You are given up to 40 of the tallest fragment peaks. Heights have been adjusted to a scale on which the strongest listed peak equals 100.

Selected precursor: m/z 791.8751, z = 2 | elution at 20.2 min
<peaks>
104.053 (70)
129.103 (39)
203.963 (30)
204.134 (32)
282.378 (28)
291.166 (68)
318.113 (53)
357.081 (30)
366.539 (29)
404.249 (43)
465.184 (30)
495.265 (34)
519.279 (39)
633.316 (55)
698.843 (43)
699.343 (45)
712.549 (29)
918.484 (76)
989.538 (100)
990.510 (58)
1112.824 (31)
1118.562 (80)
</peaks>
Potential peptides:
1) ADMFEAGDKVDISGK: very high, 99%
Modifications: none | Error: +0.7 ppm | Explained intensity: 77% | Measured neutral mass: 1581.736 Da
Assigned peaks: imm M at 104.05, y1-H2O+ at 129.10, y2+ at 204.13, y3+ at 291.17, b3+ at 318.11, y4+ at 404.25, b4+ at 465.18, y10++ at 495.27, y5+ at 519.28, y12++ at 633.32, y13++ at 698.84, y13++ iso1 at 699.34, y9+ at 918.48, y10+ at 989.54, y11+ at 1118.56

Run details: Sample from Eubacterium maltosivorans. Conditions of this sample: material: cells; medium: basal medium with 2.5 g/L peptone and 2.5 g/L yeast extract; time: late exponential phase. The peptides result from digestion with trypsin. MS/MS on Orbitrap Exploris 480, fragmentation by HCD.